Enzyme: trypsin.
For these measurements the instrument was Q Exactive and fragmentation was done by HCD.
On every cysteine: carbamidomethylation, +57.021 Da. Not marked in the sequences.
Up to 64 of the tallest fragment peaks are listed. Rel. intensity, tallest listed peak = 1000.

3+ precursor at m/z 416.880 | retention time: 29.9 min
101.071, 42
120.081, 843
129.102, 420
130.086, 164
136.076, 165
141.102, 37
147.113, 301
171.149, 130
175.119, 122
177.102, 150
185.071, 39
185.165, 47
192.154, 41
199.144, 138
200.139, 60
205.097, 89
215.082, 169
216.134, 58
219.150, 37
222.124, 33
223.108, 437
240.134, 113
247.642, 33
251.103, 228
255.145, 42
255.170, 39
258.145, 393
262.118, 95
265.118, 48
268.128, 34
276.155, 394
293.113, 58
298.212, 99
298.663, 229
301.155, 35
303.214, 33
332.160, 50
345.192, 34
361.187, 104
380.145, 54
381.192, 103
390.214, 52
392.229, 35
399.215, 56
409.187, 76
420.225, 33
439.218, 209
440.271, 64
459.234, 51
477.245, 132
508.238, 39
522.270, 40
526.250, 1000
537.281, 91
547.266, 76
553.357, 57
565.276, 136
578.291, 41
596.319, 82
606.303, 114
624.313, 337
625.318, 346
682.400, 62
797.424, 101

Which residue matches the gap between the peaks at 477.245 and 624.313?
The difference is 147.068, which corresponds to phenylalanine (F), residue mass 147.068.

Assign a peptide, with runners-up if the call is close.
SKGFGFVSYEK 99%

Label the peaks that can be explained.
147.11 is y1 +K | 276.16 is y2 +E | 439.22 is y3 +Y | 526.25 is y4 +S | 625.32 is y5 +V | 216.13 is b2 +SK | 420.23 is b4 +GF | 477.25 is b5 +G | 624.31 is b6 +F | 129.10 is y1-H2O | 130.09 is y1-NH3 | 258.15 is y2-H2O | 508.24 is y4-H2O | 255.15 is b3-H2O | 459.23 is b5-H2O | 606.30 is b6-H2O | 392.23 is a4 | 596.32 is a6 | 177.10 is internal-GF-CO | 205.10 is internal-GF | 223.11 is internal-SY-CO | 251.10 is internal-SY | 262.12 is internal-GFG | 265.12 is internal-YE-CO | 293.11 is internal-YE | 380.15 is internal-SYE | 390.21 is internal-KGFG | 409.19 is internal-GFGF | 120.08 is imm F | 136.08 is imm Y

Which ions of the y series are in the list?
y1, y2, y3, y4 and y5.